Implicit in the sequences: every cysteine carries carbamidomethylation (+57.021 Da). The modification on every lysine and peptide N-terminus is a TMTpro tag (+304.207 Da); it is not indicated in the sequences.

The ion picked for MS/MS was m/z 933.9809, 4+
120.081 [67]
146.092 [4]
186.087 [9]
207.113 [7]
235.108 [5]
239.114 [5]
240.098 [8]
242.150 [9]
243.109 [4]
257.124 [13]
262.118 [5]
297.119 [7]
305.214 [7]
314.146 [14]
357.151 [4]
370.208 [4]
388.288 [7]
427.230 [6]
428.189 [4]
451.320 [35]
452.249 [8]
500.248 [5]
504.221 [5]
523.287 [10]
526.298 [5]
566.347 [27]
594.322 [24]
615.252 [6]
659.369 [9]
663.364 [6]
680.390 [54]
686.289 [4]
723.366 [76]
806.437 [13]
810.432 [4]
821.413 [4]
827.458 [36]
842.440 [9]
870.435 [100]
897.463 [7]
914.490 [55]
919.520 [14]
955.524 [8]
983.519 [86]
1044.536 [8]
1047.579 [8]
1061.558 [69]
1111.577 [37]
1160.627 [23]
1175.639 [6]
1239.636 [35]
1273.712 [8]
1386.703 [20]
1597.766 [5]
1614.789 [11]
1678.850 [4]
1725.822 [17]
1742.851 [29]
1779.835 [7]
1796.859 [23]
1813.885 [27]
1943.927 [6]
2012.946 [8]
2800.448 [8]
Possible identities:
1. M[+15.9949]AAEFIQQFNNQAFSVGQQLVFSFNDK [0.99]
Mods: oxidation on M1; Calculated mass: 3731.8903 Da; Intensity explained: 93%; Bond coverage: 20 of 26; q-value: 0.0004; Neutral mass: 3731.894 Da; Residues whose order the peaks leave open: F14-Q19
Ion assignments:
120.081 [67] imm(F)
146.092 [4] unassigned
186.087 [9] internal GQ
207.113 [7] internal FS-CO
235.108 [5] internal FS
239.114 [5] unassigned
240.098 [8] unassigned
242.150 [9] internal IQ
243.109 [4] internal NQ
257.124 [13] internal QQ
262.118 [5] internal FN
297.119 [7] unassigned
305.214 [7] tag ion
314.146 [14] internal NQA
357.151 [4] internal NNQ
370.208 [4] internal IQQ
388.288 [7] unassigned
427.230 [6] internal GQQL
428.189 [4] internal NNQA
451.320 [35] y1
452.249 [8] b1
500.248 [5] unassigned
504.221 [5] internal QFNN
523.287 [10] b2
526.298 [5] unassigned
566.347 [27] y2
594.322 [24] b3
615.252 [6] unassigned
659.369 [9] b4-CH4SO
663.364 [6] y3-NH3
680.390 [54] y3
686.289 [4] unassigned
723.366 [76] b4
806.437 [13] b5-CH4SO
810.432 [4] y4-NH3
821.413 [4] unassigned
827.458 [36] y4
842.440 [9] a5
870.435 [100] b5
897.463 [7] y5-NH3
914.490 [55] y5
919.520 [14] b6-CH4SO
955.524 [8] a6
983.519 [86] b6
1044.536 [8] y6-NH3
1047.579 [8] b7-CH4SO
1061.558 [69] y6
1111.577 [37] b7
1160.627 [23] y7
1175.639 [6] b8-CH4SO
1239.636 [35] b8
1273.712 [8] y8
1386.703 [20] b9
1597.766 [5] b11-NH3
1614.789 [11] b11
1678.850 [4] b12-CH4SO
1725.822 [17] b12-NH3
1742.851 [29] b12
1779.835 [7] unassigned
1796.859 [23] b13-NH3
1813.885 [27] b13
1943.927 [6] b14-NH3
2012.946 [8] unassigned
2800.448 [8] unassigned

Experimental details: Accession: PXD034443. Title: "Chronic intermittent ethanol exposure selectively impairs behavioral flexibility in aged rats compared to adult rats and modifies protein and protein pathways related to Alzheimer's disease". The biological material was derived from Rattus norvegicus. The sample was digested using trypsin. These spectra were measured on Q Exactive HF.